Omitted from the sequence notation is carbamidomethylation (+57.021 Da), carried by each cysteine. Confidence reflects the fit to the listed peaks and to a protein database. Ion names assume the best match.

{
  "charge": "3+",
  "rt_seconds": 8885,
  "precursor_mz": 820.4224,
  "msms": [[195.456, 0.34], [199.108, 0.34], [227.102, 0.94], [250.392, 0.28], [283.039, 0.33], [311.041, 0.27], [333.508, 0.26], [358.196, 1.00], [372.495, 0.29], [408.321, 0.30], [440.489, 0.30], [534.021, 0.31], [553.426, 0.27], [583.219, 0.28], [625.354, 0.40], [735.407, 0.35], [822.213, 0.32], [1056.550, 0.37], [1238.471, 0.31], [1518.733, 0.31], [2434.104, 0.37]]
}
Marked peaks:
358.196  y3
625.354  y6
1056.550  b10
Best match: VSEIKAEVEAFAGQFPMPGLPEL [60%]; else something else [40%]
Precursor neutral mass: 2458.245 Da

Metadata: Material from Sparus aurata was analysed. Recorded for this sample: material: liver; trial: overcrowding; time: 54 days. Protease used: trypsin. Instrument for these spectra: Q Exactive.